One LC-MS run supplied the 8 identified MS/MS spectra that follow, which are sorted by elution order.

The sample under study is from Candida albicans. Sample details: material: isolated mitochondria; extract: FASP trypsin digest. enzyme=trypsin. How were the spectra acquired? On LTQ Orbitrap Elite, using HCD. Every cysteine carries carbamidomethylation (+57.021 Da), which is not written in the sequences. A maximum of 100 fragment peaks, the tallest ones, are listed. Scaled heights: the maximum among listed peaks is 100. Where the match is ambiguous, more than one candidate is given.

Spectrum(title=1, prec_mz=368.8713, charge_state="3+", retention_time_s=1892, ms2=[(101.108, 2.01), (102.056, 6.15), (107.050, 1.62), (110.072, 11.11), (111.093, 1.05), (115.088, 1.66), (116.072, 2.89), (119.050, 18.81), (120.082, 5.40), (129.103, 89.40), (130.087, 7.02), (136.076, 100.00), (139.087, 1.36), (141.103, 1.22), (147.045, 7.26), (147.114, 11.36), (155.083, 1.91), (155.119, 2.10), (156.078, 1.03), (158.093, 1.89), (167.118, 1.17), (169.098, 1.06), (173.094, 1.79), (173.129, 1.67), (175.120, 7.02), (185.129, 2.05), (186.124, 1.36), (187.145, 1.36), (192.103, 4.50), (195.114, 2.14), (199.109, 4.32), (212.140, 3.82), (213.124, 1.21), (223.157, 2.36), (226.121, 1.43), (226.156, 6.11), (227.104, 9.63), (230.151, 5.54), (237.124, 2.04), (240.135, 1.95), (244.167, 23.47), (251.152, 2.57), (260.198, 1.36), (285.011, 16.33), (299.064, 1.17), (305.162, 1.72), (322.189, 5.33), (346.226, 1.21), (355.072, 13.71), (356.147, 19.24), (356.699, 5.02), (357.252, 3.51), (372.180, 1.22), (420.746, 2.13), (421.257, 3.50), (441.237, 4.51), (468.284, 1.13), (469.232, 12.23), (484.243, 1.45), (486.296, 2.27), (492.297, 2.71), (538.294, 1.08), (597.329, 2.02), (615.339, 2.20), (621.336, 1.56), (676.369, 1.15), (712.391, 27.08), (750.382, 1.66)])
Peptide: YTKPEELPK
Estimated probability: 99%
Precursor error: +5.2 ppm
Precursor neutral mass: 1103.592 Da
Labelled peaks: [(101.108, "imm(K)"), (102.056, "imm(E)"), (129.103, "y1-H2O+"), (130.087, "y1-NH3+"), (136.076, "imm(Y)"), (147.114, "y1+"), (226.156, "y2-H2O+"), (237.124, "a2+"), (244.167, "y2+"), (356.147, "internal PEE"), (356.699, "y6++"), (357.252, "y3+"), (372.180, "internal EEL"), (420.746, "y7++"), (468.284, "y4-H2O+"), (469.232, "internal PEEL"), (484.243, "internal KPEE"), (486.296, "y4+"), (597.329, "y5-H2O+"), (615.339, "y5+"), (712.391, "y6+")]

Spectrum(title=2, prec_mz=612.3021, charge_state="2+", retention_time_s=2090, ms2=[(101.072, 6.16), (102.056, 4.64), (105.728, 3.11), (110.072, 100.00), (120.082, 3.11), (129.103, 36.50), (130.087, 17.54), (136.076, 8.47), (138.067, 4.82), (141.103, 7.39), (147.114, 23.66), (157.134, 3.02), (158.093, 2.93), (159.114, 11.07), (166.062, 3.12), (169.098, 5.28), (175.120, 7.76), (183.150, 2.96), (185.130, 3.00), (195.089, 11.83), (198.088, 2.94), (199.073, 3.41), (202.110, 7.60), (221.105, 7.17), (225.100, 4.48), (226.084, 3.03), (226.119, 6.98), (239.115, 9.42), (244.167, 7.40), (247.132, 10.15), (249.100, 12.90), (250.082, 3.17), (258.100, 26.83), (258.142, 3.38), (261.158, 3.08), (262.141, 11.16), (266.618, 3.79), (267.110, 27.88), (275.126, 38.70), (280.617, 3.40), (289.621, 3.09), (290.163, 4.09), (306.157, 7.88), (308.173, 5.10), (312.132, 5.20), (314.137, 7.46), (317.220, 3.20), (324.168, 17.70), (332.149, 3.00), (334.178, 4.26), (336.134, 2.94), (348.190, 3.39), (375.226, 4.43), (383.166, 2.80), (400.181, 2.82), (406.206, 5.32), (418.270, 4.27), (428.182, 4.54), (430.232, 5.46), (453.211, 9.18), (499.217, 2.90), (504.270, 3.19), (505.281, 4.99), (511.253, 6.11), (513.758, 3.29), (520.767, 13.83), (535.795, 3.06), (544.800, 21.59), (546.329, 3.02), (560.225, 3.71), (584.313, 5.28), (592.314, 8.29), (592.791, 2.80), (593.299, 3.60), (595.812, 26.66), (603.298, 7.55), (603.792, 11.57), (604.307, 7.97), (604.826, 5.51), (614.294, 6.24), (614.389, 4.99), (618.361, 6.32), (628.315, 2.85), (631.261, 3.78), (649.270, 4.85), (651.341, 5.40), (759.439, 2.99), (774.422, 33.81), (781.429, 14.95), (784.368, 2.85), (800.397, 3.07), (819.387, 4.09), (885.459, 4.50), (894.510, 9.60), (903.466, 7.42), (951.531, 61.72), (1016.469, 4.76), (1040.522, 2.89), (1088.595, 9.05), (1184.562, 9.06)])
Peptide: QDSNKFELDK
Estimated probability: 90%
Precursor error: +5.4 ppm
Precursor neutral mass: 1222.590 Da
Labelled peaks: [(101.072, "a1+"), (102.056, "imm(E)"), (120.082, "imm(F)"), (129.103, "y1-H2O+"), (130.087, "y1-NH3+"), (147.114, "y1+"), (226.084, "b2-H2O+"), (262.141, "y2+"), (375.226, "y3+"), (504.270, "y4+"), (603.298, "p-H2O++"), (603.792, "p-NH3++"), (651.341, "y5+")]

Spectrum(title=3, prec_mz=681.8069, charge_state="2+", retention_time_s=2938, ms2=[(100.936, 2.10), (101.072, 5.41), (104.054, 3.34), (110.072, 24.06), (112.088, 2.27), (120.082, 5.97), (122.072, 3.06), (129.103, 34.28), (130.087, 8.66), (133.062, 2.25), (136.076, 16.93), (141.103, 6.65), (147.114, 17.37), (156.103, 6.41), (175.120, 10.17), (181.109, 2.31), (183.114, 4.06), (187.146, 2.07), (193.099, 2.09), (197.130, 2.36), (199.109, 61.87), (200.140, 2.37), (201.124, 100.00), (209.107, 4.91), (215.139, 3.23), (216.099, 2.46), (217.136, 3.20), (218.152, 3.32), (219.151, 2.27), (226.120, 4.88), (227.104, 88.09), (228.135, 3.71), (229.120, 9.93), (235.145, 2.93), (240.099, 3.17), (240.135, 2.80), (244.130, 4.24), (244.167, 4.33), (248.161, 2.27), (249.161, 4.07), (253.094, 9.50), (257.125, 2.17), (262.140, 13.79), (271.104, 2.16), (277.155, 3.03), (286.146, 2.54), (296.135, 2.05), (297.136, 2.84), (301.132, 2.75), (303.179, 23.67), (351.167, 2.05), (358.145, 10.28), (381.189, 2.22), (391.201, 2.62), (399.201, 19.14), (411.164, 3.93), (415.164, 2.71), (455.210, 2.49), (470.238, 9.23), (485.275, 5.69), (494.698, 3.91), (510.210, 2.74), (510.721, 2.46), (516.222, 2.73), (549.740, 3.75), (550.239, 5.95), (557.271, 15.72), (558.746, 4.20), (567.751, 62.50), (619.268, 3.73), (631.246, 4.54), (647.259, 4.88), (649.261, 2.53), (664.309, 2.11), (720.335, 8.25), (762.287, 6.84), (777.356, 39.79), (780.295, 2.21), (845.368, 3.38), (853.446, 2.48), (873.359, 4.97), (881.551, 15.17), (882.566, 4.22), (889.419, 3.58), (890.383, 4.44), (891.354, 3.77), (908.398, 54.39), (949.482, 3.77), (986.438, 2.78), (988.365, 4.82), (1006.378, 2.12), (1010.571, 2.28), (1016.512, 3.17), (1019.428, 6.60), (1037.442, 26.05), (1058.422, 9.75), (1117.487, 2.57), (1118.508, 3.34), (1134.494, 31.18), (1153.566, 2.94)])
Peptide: DIPEMGYSAHDK
Estimated probability: 99%
Precursor error: +5.2 ppm
Precursor neutral mass: 1361.599 Da
Labelled peaks: [(104.054, "imm(M)"), (110.072, "imm(H)"), (129.103, "y1-H2O+"), (130.087, "y1-NH3+"), (136.076, "imm(Y)"), (147.114, "y1+"), (199.109, "internal PE-CO"), (201.124, "a2+"), (227.104, "internal PE"), (229.120, "b2+"), (244.130, "y2-H2O+"), (253.094, "internal HD"), (262.140, "y2+"), (296.135, "internal SAH"), (358.145, "internal PEM"), (381.189, "y3-H2O+"), (399.201, "y3+"), (411.164, "internal SAHD"), (415.164, "internal PEMG"), (470.238, "y4+"), (557.271, "y5+"), (558.746, "y10-H2O++"), (567.751, "y10++"), (720.335, "y6+"), (777.356, "y7+"), (890.383, "y8-H2O+"), (908.398, "y8+"), (1019.428, "y9-H2O+"), (1037.442, "y9+"), (1134.494, "y10+")]

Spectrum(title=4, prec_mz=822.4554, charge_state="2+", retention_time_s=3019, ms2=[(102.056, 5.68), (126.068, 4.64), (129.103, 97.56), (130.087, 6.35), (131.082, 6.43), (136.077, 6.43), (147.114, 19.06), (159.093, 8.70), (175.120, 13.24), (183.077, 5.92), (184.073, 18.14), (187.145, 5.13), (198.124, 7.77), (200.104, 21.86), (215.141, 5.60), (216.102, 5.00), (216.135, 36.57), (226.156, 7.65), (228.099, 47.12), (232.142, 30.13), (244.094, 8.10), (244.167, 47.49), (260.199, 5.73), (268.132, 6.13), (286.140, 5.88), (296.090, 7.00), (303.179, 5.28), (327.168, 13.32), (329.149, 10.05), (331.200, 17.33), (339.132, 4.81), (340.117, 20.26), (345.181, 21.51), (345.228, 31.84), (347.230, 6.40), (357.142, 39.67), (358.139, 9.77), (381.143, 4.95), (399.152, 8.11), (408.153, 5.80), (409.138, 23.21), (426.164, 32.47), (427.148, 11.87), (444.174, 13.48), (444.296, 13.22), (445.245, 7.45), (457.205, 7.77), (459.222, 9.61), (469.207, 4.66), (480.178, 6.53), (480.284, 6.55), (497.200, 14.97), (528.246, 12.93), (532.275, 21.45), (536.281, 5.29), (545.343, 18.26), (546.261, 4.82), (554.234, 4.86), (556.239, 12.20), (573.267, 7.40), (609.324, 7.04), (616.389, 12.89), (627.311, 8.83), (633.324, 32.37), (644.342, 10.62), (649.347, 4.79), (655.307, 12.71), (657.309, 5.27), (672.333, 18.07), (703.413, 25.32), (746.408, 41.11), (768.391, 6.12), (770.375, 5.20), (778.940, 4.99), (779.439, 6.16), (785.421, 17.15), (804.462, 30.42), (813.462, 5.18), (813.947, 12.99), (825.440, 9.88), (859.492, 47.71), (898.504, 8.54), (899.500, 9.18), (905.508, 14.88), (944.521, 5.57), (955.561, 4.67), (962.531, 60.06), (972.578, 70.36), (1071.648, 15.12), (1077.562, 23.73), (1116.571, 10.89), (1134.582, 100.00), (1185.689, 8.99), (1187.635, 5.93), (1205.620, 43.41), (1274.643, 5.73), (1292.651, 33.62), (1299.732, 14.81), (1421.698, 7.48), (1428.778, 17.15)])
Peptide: SKENNVIILTSNSPK
Estimated probability: 99%
Precursor error: +4.4 ppm
Precursor neutral mass: 1642.896 Da
Labelled peaks: [(102.056, "imm(E)"), (129.103, "y1-H2O+"), (130.087, "y1-NH3+"), (147.114, "y1+"), (198.124, "b2-H2O+"), (216.135, "b2+"), (226.156, "y2-H2O+"), (244.167, "y2+"), (327.168, "b3-H2O+"), (331.200, "y3+"), (345.181, "b3+"), (358.139, "internal ENN"), (445.245, "y4+"), (457.205, "internal ENNV"), (459.222, "b4+"), (532.275, "y5+"), (556.239, "b5-NH3+"), (573.267, "b5+"), (633.324, "y6+"), (644.342, "a6+"), (655.307, "b6-NH3+"), (672.333, "b6+"), (746.408, "y7+"), (768.391, "b7-NH3+"), (778.940, "y14++"), (779.439, "y14++ isotope"), (785.421, "b7+"), (813.947, "p-NH3++"), (859.492, "y8+"), (898.504, "b8+"), (899.500, "b8+ isotope"), (972.578, "y9+"), (1071.648, "y10+"), (1185.689, "y11+"), (1299.732, "y12+"), (1428.778, "y13+")]

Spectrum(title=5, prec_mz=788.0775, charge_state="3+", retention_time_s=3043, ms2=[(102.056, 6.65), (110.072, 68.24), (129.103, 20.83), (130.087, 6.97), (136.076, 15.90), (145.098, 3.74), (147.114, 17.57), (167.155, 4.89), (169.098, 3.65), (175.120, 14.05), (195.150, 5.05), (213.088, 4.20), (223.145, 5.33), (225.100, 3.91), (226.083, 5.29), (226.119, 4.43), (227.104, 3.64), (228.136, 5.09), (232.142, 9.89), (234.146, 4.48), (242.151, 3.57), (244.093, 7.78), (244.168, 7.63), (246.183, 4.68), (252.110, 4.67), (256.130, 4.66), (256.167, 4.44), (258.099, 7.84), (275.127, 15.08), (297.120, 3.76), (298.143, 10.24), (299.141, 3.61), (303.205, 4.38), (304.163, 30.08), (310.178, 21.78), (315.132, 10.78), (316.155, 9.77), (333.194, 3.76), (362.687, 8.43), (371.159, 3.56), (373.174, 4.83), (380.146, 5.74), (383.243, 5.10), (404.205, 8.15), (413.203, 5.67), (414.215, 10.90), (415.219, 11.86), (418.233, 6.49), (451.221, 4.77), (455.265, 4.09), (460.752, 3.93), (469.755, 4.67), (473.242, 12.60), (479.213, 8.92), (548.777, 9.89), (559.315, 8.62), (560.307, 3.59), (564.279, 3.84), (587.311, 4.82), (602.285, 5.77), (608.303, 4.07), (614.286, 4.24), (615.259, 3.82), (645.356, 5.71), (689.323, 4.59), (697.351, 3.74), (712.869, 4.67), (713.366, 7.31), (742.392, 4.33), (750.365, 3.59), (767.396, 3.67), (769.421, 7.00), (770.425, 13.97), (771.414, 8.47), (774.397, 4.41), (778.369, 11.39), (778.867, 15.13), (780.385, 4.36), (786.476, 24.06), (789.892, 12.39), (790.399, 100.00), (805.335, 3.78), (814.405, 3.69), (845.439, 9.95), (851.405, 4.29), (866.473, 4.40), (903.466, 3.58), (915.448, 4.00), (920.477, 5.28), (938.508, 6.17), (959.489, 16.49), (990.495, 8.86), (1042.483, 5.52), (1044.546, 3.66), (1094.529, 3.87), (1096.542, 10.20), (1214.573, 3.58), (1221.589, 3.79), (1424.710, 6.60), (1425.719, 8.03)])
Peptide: HHNVVHTLPISHSYLEDHVK
Estimated probability: 99%
Precursor error: +5.4 ppm
Precursor neutral mass: 2361.211 Da
Labelled peaks: [(102.056, "imm(E)"), (110.072, "imm(H)"), (129.103, "y1-H2O+"), (130.087, "y1-NH3+"), (136.076, "imm(Y)"), (147.114, "y1+"), (246.183, "y2+"), (275.127, "b2+"), (362.687, "b6++"), (371.159, "b3-H2O+"), (383.243, "y3+"), (404.205, "b7-H2O++"), (413.203, "b7++"), (460.752, "b8-H2O++"), (469.755, "b8++"), (559.315, "a5+"), (564.279, "y9++"), (587.311, "b5+"), (712.869, "y12++"), (713.366, "y12++ isotope"), (742.392, "y19+++"), (769.421, "y13++"), (903.466, "y7+"), (920.477, "b8-H2O+"), (938.508, "b8+"), (990.495, "y8+"), (1044.546, "y18++"), (1214.573, "y10+"), (1424.710, "y12+"), (1425.719, "y12+ isotope")]

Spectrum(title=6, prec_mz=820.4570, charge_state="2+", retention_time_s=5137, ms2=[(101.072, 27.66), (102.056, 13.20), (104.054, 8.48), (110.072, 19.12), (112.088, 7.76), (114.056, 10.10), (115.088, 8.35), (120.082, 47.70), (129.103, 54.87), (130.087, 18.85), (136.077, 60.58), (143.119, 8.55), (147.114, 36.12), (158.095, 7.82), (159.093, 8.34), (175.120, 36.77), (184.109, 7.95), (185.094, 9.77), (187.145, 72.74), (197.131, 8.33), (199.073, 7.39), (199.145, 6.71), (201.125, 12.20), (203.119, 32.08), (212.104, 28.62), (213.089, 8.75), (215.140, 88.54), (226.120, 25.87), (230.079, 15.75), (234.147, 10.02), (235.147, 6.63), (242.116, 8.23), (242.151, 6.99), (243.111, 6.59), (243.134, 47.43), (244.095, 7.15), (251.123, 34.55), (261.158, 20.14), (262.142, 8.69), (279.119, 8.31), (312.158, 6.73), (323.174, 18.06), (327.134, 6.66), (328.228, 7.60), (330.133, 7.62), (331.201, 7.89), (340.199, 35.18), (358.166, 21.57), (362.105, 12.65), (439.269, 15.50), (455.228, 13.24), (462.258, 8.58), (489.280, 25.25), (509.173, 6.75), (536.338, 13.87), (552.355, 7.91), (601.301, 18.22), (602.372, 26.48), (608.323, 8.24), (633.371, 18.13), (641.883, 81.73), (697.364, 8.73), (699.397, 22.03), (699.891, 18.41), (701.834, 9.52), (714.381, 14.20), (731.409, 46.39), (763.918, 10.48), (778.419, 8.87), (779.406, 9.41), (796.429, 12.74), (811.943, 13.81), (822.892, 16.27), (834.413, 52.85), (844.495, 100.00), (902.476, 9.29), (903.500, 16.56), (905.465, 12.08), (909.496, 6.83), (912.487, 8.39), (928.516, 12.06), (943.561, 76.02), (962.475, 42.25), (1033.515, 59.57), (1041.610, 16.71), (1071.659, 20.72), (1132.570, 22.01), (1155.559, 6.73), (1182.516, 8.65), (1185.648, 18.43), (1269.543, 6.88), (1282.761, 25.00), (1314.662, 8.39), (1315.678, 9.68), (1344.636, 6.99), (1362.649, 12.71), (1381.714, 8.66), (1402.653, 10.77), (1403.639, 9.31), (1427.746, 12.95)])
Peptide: IEDPNKVIELGSGLR
Estimated probability: 99%
Precursor error: +3.3 ppm
Precursor neutral mass: 1638.899 Da
Labelled peaks: [(102.056, "imm(E)"), (112.088, "imm(R-NH3)"), (158.095, "y1-NH3+"), (175.120, "y1+"), (215.140, "a2+"), (243.134, "b2+"), (327.134, "internal DPN"), (340.199, "internal PNK"), (358.166, "b3+"), (439.269, "internal PNKV"), (455.228, "internal DPNK"), (489.280, "y5+"), (536.338, "y10++"), (552.355, "internal PNKVI"), (602.372, "y6+"), (633.371, "y12-NH3++"), (641.883, "y12++"), (697.364, "b6+"), (699.397, "y13++"), (714.381, "y7-NH3+"), (731.409, "y7+"), (763.918, "y14++"), (778.419, "b7-H2O+"), (779.406, "b7-NH3+"), (796.429, "b7+"), (811.943, "p-NH3++"), (844.495, "y8+"), (909.496, "b8+"), (943.561, "y9+"), (1071.659, "y10+"), (1282.761, "y12+")]

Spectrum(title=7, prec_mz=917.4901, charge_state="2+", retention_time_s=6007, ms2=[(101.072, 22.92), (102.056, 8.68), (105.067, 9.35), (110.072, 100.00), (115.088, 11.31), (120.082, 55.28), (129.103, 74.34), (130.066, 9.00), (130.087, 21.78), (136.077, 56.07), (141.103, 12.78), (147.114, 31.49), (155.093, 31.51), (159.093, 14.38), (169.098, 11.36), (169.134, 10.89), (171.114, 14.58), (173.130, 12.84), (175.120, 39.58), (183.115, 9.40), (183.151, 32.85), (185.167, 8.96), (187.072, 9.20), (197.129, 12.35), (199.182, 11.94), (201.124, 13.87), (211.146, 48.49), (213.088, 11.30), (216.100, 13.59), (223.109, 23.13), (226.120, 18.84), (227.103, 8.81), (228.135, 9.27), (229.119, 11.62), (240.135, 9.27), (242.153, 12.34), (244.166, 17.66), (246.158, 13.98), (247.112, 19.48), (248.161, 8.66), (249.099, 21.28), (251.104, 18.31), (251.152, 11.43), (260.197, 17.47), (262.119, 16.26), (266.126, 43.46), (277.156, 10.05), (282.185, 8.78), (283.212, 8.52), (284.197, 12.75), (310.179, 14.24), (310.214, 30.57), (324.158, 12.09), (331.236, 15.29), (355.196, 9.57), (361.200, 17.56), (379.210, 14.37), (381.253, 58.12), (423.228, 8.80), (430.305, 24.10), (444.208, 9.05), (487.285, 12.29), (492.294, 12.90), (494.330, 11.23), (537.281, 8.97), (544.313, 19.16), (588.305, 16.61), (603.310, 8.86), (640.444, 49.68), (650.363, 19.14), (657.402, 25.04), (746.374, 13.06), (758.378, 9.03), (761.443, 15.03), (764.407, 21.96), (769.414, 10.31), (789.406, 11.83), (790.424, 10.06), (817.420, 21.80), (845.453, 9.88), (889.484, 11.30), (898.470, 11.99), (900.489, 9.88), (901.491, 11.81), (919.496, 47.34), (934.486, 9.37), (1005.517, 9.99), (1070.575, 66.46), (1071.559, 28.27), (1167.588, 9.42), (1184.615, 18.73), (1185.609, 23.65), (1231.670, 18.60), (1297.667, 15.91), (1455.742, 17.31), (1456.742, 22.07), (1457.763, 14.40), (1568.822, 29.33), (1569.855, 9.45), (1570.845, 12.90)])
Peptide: HQISALNPPDLLCVTR
Estimated probability: 90%
Precursor error: +4.9 ppm
Precursor neutral mass: 1832.966 Da
Labelled peaks: [(101.072, "imm(Q)"), (110.072, "imm(H)"), (175.120, "y1+"), (249.099, "b2-NH3+"), (266.126, "b2+"), (361.200, "b3-H2O+"), (379.210, "b3+"), (423.228, "internal PPDL"), (537.281, "b5+"), (650.363, "b6+"), (761.443, "y6+"), (764.407, "b7+"), (1070.575, "y9+"), (1167.588, "y10-NH3+"), (1184.615, "y10+"), (1185.609, "y10+ isotope")]

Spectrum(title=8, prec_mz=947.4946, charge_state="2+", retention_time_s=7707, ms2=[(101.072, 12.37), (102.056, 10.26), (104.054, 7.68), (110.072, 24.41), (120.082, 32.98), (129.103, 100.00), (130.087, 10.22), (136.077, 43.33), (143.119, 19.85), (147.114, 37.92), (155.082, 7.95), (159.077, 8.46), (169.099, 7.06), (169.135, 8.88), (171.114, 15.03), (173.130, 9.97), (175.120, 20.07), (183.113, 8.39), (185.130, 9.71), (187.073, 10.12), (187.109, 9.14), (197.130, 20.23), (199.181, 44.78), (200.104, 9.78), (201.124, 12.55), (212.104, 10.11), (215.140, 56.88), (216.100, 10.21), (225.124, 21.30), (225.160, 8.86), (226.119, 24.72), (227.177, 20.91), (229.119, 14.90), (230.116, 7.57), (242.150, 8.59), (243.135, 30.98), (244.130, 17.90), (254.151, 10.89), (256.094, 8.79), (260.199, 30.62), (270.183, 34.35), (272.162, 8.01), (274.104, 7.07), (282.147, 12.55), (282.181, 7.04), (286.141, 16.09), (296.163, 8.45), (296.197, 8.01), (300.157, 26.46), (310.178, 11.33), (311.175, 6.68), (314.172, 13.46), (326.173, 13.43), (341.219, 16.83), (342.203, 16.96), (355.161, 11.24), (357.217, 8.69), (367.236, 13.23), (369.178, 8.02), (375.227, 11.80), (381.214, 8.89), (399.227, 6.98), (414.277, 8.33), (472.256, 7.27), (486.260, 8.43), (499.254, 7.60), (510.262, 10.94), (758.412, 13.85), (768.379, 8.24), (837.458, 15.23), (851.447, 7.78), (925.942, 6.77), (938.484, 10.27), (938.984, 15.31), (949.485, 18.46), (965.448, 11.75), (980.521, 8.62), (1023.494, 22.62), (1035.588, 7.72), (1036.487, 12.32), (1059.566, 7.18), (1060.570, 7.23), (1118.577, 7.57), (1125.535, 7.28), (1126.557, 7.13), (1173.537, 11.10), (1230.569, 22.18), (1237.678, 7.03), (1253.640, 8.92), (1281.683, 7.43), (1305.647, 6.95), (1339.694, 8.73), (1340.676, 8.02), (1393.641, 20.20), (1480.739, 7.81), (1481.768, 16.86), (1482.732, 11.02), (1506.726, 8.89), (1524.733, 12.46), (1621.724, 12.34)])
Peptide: ELGIDLKEDLYTEDKI
Estimated probability: 90%
Precursor error: +6.7 ppm
Precursor neutral mass: 1892.975 Da
Labelled peaks: [(102.056, "a1+"), (136.077, "imm(Y)"), (215.140, "a2+"), (225.124, "b2-H2O+"), (243.135, "b2+"), (260.199, "y2+"), (272.162, "a3+"), (282.147, "b3-H2O+"), (286.141, "internal GID"), (300.157, "b3+"), (342.203, "internal IDL"), (357.217, "y3-H2O+"), (375.227, "y3+"), (399.227, "internal LGID"), (486.260, "y4-H2O+"), (510.262, "b5-H2O+"), (768.379, "y6+"), (938.484, "p-H2O++"), (938.984, "p-NH3++"), (1125.535, "y9+"), (1253.640, "y10+"), (1481.768, "y12+")]